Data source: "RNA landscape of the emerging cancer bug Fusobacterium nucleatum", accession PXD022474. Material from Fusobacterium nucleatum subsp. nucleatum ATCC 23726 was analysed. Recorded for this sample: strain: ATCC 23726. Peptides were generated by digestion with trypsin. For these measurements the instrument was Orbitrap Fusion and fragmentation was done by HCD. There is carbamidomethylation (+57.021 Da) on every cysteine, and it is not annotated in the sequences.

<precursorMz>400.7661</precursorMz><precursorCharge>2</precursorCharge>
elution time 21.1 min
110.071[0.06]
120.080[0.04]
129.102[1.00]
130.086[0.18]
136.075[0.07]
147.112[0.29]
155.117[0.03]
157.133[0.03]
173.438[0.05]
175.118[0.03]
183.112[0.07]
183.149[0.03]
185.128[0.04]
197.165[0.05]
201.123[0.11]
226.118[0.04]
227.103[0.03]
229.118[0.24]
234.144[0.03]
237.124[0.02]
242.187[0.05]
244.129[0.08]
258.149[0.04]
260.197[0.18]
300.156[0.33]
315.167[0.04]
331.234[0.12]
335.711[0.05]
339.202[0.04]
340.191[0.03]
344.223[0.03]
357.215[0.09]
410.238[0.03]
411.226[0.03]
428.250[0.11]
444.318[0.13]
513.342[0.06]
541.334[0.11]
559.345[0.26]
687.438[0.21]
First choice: IKDLALK
Confidence in the match: 98%
Modifications: none
Elemental formula: C37H69N9O10
Monoisotopic mass: 799.5167 Da
Backbone bonds with an ion: 6 of 6
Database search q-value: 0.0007
Taxon: Fusobacterium nucleatum
Residues whose order the peaks leave open: none
Marked peaks: y(1)-H2O (129.102), int DLA (300.156), y(1) (147.112), y(5) (559.345), y(6) (687.438), y(1)-NH3 (130.086), y(2) (260.197), y(4) (444.318), y(3) (331.234), int KDLA (428.250), b(5) (541.334), b(3) (357.215), a(5) (513.342), b(2) (242.187), y(6)-NH3^2+ (335.711), b(3)-H2O (339.202), y(6)^2+ (344.223)